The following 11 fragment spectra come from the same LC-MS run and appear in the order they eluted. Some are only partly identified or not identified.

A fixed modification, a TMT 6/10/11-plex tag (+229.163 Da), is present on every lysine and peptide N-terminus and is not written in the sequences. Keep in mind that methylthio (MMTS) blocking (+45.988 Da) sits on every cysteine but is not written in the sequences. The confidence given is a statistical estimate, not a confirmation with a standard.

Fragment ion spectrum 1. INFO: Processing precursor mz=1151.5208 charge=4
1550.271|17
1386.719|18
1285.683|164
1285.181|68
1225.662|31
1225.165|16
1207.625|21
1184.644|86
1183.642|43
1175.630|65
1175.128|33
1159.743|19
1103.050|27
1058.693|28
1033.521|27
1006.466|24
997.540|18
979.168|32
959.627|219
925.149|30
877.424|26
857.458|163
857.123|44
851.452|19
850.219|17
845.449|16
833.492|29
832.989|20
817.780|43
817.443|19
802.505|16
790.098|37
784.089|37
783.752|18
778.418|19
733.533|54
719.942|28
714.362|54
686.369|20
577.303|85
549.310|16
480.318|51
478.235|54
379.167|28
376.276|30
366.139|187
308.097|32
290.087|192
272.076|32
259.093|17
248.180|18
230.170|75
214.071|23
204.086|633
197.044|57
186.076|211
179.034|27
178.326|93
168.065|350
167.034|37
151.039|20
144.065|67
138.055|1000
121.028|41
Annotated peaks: y1 = 376.276, y2 = 733.533, y4 = 959.627, y4++ = 480.318, y5 = 1058.693, y6 = 1159.743, b1 = 379.167, b2 = 478.235, b3 = 577.303, b4 = 714.362, b5 = 877.424, b6 = 1006.466, a3 = 549.310, a4 = 686.369, ox HexNAc fragment = 138.055, ox HexNAc fragment = 144.065, ox HexNAc-2H2O = 168.065, ox HexNAc-H2O = 186.076, ox HexNAc = 204.086, ox NeuGc-H2O = 290.087, ox NeuGc = 308.097, ox HexHexNAc = 366.139, Y1+++ = 857.123, Y0++ = 1183.642, Y1++ = 1285.181, Y2++ = 1386.719, cleaved tag = 230.170, Y1++ 13C = 1285.683
Top hit: CVVHYEN(HexNAc4Hex5NeuGc2)STVPEKK
Est. probability: 0.90
Bond coverage: 11 of 13
Protein match: Haptoglobin (Hp, Q61646)
Location: 250-263

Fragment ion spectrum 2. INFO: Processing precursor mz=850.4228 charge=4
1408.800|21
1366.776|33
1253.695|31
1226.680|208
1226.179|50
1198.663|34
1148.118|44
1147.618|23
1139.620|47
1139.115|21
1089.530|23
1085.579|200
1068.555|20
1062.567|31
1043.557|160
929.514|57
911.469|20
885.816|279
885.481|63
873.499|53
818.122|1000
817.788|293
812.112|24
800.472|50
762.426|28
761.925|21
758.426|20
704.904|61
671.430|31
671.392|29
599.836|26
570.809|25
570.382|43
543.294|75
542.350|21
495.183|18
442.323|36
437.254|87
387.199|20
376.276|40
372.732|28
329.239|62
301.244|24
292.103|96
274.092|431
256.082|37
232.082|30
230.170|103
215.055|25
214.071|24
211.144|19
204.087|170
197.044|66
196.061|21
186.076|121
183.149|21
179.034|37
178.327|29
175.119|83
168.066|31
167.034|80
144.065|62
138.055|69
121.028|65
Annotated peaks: y1 = 175.119, y3 = 387.199, y4++ = 372.732, y5 = 873.499, y5++ = 437.254, y7 = 1085.579, y7++ = 543.294, y8 = 1198.663, y8++ = 599.836, y10 = 1408.800, y10++ = 704.904, y11++ = 761.925, b1 = 329.239, b2 = 442.323, b3 = 570.382, b4 = 671.430, b5 = 800.472, b6 = 929.514, b7 = 1043.557, b9 = 1253.695, b10 = 1366.776, b16++ = 1139.115, y7-NH3 = 1068.555, a1 = 301.244, ox HexNAc fragment = 138.055, ox HexNAc fragment = 144.065, ox HexNAc-2H2O = 168.066, ox HexNAc-H2O = 186.076, ox HexNAc = 204.087, ox NeuAc-H2O = 274.092, ox NeuAc = 292.103, Y0+++ = 817.788, Y1+++ = 885.481, Y0++ = 1226.179, int(PL-CO) = 183.149, int(PL) = 211.144, int(PDEKPD) = 911.469, cleaved tag = 230.170, y11++ 13C = 762.426, b16++ 13C = 1139.620
Top hit: VLQT(O-HexNAc1Hex1NeuAc2)EENPLLPDEKPDR
Est. probability: 0.90
Bond coverage: 13 of 16
Protein match: Ecto-ADP-ribosyltransferase 3 (Art3, Q8R2G4)
Location: 306-322

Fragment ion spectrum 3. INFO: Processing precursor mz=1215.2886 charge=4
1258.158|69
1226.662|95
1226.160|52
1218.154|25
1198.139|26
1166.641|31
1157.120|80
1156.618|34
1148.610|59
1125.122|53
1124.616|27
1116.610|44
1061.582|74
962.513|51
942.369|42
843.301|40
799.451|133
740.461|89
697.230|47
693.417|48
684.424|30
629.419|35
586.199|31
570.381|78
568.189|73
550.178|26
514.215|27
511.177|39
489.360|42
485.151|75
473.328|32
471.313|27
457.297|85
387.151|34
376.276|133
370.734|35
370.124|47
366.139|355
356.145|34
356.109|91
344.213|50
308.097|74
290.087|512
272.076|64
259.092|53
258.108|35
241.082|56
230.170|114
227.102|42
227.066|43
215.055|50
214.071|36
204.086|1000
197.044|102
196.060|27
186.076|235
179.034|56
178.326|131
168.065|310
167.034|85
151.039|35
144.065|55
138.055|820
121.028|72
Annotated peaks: y1 = 376.276, y2 = 489.360, y4 = 693.417, b1 = 344.213, b2 = 457.297, b3 = 570.381, b4 = 684.424, b5 = 799.451, b6 = 962.513, b7 = 1061.582, b8 = 1148.610, y4-CH4SO = 629.419, ox HexNAc fragment = 138.055, ox HexNAc fragment = 144.065, ox HexNAc-2H2O = 168.065, ox HexNAc-H2O = 186.076, ox HexNAc = 204.086, ox NeuGc-H2O = 290.087, ox NeuGc = 308.097, ox HexHexNAc = 366.139, Y0++ = 1156.618, Y1++ = 1258.158, cleaved tag = 230.170, Y0++ 13C = 1157.120
Top hit: NLINDYVSNQTQGM(ox)IK, glycosylated (about 2545 Da of glycan, composition uncertain), taking the precursor as the M+1 isotope peak
Est. probability: 0.90

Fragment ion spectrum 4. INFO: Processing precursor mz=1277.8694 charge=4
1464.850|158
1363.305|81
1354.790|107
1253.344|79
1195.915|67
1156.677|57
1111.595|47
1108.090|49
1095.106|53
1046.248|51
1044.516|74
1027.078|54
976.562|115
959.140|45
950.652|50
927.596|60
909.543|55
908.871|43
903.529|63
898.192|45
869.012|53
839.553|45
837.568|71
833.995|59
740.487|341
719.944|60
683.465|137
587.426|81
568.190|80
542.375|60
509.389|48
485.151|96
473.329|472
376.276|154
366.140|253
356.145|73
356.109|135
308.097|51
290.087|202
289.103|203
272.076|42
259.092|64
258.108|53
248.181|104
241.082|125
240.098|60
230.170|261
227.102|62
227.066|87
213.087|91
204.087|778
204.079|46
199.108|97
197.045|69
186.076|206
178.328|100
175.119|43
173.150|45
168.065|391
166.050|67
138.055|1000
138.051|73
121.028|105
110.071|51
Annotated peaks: y1 = 376.276, y2 = 473.329, y4 = 683.465, y5 = 740.487, y6 = 839.553, y9 = 1156.677, b1 = 587.426, b3 = 837.568, b4 = 950.652, ox HexNAc fragment = 138.055, ox HexNAc-2H2O = 168.065, ox HexNAc-H2O = 186.076, ox HexNAc = 204.087, ox HexHexNAc = 366.140, Y0+++ = 908.871, Y1+++ = 976.562, imm(H) = 110.071, cleaved tag = 230.170
Top hit: KLHINYNNLTESVGPLPK with an N-glycan of about 2384 Da, composition not settled
Est. probability: 0.90

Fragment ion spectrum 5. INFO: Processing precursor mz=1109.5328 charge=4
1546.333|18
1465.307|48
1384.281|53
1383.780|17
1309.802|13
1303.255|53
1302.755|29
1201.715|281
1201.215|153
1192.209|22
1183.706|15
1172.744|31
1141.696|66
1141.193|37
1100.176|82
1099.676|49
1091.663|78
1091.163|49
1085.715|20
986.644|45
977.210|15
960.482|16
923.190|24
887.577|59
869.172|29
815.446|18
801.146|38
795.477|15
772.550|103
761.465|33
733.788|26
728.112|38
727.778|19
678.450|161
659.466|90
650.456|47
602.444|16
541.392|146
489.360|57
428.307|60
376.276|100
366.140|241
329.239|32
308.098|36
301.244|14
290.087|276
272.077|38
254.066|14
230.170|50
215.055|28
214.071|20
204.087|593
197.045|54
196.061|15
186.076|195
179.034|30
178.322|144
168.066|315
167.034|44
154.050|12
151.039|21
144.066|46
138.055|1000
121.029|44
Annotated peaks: y1 = 376.276, y2 = 489.360, y3 = 602.444, y4 = 659.466, y5 = 772.550, y6 = 887.577, y7 = 986.644, y8 = 1085.715, y9 = 1172.744, y10 = 1309.802, b1 = 329.239, b2 = 428.307, b3 = 541.392, b4 = 678.450, a1 = 301.244, a4 = 650.456, ox HexNAc fragment = 138.055, ox HexNAc fragment = 144.066, ox HexNAc-2H2O = 168.066, ox HexNAc-H2O = 186.076, ox HexNAc = 204.087, ox NeuGc-H2O = 290.087, ox NeuGc = 308.098, ox HexHexNAc = 366.140, Y1+++ = 801.146, Y0++ = 1099.676, Y1++ = 1201.215, Y2++ = 1302.755, Y3++ = 1383.780, cleaved tag = 230.170, Y0++ 13C = 1100.176, Y1++ 13C = 1201.715, Y2++ 13C = 1303.255, Y3++ 13C = 1384.281
Top hit: VVLHPN(HexNAc4Hex5NeuGc2)HSVVDIGLIK
Est. probability: 0.90
Bond coverage: 14 of 15
Protein match: Haptoglobin (Hp, Q61646)
Location: 177-192

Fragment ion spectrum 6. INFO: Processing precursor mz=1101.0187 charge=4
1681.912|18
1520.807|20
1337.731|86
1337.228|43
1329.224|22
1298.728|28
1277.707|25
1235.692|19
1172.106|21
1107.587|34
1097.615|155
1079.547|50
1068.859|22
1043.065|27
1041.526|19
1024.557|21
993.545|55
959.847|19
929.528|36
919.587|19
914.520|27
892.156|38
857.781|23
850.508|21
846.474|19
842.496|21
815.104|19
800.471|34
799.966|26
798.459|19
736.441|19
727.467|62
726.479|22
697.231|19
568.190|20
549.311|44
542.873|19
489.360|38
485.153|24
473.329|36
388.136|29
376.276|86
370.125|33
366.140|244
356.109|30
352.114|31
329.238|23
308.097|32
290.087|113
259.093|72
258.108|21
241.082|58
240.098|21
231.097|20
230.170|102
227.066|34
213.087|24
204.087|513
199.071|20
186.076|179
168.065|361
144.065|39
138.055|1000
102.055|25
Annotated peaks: y1 = 376.276, y2 = 489.360, y4 = 727.467, y5 = 842.496, y6 = 929.528, y8 = 1097.615, y8++ = 549.311, b1 = 329.238, ox HexNAc fragment = 138.055, ox HexNAc fragment = 144.065, ox HexNAc-2H2O = 168.065, ox HexNAc-H2O = 186.076, ox HexNAc = 204.087, ox NeuGc-H2O = 290.087, ox NeuGc = 308.097, ox HexHexNAc = 366.140, Y0++ = 1235.692, Y1++ = 1337.228, cleaved tag = 230.170, Y1++ 13C = 1337.731
Top hit: VN(HexNAc4Hex5NeuGc1)LSFPSAQSLPASDTHLK selected as M+1
Est. probability: 0.90
Bond coverage: 7 of 18
Protein match: Pregnancy zone protein (Pzp, Q61838)
Location: 567-585

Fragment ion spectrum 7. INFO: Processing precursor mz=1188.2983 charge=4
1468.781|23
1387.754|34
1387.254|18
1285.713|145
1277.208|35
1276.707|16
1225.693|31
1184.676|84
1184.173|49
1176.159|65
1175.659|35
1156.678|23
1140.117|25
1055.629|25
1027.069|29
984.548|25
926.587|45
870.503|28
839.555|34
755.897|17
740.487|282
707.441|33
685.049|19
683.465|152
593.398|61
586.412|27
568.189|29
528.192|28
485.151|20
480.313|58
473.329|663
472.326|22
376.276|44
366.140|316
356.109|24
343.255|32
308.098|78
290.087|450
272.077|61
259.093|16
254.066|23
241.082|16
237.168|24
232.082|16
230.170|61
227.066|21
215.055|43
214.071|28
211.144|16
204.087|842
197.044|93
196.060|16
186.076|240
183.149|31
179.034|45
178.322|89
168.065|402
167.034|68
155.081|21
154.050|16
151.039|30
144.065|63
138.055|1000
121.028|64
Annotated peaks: y1 = 376.276, y2 = 473.329, y2++ = 237.168, y3 = 586.412, y4 = 683.465, y5 = 740.487, y6 = 839.555, y7 = 926.587, y8 = 1055.629, y9 = 1156.678, b1 = 343.255, b2 = 480.313, b3 = 593.398, b4 = 707.441, b5 = 870.503, b6 = 984.548, b11-H2O++ = 755.897, ox HexNAc fragment = 138.055, ox HexNAc fragment = 144.065, ox HexNAc-2H2O = 168.065, ox HexNAc-H2O = 186.076, ox HexNAc = 204.087, ox NeuGc-H2O = 290.087, ox NeuGc = 308.098, ox HexHexNAc = 366.140, ox Hex2HexNAc = 528.192, Y0++ = 1184.173, Y1++ = 1285.713, Y2++ = 1387.254, int(GP) = 155.081, int(PL-CO) = 183.149, int(PL) = 211.144, cleaved tag = 230.170, Y0++ 13C = 1184.676, Y2++ 13C = 1387.754
Top hit: LHINYNNLTESVGPLPK, glycosylated (about 2383 Da of glycan, composition uncertain)
Est. probability: 0.90

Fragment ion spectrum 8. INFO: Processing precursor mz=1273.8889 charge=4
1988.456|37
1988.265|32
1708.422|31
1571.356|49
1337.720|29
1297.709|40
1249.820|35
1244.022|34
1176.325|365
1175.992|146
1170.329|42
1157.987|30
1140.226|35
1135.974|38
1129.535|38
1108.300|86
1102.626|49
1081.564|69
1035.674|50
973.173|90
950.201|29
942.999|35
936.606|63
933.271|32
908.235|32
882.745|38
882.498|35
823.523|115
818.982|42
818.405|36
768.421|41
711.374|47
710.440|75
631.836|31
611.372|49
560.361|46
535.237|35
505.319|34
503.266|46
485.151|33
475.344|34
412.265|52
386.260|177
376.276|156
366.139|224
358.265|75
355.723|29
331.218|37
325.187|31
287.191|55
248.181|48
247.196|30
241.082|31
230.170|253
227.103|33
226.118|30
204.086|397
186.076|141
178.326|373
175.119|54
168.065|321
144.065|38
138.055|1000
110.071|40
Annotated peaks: y1 = 376.276, b1 = 287.191, b2 = 386.260, b4 = 611.372, b5 = 710.440, b6 = 823.523, b7 = 936.606, b8 = 1035.674, y13-NH3++ = 942.999, a2 = 358.265, ox HexNAc fragment = 138.055, ox HexNAc fragment = 144.065, ox HexNAc-2H2O = 168.065, ox HexNAc-H2O = 186.076, ox HexNAc = 204.086, ox HexHexNAc = 366.139, Y0+++ = 1108.300, Y1+++ = 1175.992, Y3+++ = 1297.709, int(PQ) = 226.118, int(VPQ) = 325.187, imm(H) = 110.071, cleaved tag = 230.170, Y1+++ 13C = 1176.325
Top hit: GVPQVLIVITDGESHDAEKLNTTAK with an N-glycan of about 1769 Da, composition not settled, taking the precursor as the M+1 isotope peak
Est. probability: 0.90

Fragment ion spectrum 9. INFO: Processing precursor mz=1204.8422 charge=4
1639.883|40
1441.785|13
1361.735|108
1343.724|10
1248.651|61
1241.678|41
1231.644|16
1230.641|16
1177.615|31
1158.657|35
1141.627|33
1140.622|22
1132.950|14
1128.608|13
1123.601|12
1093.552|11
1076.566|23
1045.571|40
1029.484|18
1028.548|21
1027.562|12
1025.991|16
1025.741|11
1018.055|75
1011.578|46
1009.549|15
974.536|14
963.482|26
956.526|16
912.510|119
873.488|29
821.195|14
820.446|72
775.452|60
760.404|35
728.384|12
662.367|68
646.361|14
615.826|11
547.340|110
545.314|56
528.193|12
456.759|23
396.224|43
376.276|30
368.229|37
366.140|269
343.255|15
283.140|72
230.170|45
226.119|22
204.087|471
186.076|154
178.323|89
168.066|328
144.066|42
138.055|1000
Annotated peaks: none
Top hit: no confident match

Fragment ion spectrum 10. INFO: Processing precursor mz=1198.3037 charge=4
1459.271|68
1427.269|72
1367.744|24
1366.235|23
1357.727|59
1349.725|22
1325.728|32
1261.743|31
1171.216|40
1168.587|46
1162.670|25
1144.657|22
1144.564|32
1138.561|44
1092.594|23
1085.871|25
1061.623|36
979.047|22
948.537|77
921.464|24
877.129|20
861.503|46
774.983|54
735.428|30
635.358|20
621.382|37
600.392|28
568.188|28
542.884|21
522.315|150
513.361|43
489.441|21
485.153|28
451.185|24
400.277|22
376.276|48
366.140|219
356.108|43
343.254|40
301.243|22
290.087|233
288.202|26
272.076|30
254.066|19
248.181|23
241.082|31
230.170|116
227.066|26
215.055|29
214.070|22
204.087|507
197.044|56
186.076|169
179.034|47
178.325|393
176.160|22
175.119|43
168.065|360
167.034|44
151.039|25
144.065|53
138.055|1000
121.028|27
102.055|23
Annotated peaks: y1 = 175.119, y2 = 288.202, y4 = 522.315, y5 = 621.382, y6 = 735.428, b1 = 343.254, b2 = 400.277, b3 = 513.361, b4 = 600.392, b6 = 861.503, b7 = 948.537, b8 = 1061.623, b9 = 1162.670, b10 = 1261.743, b9-H2O = 1144.657, ox HexNAc fragment = 138.055, ox HexNAc fragment = 144.065, ox HexNAc-2H2O = 168.065, ox HexNAc-H2O = 186.076, ox HexNAc = 204.087, ox HexHexNAc = 366.140, Y0++ = 1357.727, Y1++ = 1459.271, imm(E) = 102.055, cleaved tag = 230.170
Top hit: LGLSFNSITVM(ox)ENGSLANVPHLR with an N-glycan of about 2076 Da, composition not settled
Est. probability: 0.90

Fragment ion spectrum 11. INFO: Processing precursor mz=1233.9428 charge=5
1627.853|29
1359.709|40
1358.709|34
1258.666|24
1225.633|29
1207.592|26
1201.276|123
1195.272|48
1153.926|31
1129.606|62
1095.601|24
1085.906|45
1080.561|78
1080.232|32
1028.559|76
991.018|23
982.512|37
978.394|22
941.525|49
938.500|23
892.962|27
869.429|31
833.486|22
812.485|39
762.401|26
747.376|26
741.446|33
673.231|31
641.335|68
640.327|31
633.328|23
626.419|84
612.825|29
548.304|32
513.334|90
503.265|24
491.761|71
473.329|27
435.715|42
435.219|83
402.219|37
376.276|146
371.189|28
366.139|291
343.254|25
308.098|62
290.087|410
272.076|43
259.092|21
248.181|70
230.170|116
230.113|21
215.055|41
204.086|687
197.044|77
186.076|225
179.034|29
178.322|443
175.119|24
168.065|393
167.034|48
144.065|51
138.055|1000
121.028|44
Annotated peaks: none
Top hit: not identified

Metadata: Sample organism: Mus musculus. The protein sample was treated with trypsin for digestion. Source instrument: Orbitrap Fusion Lumos.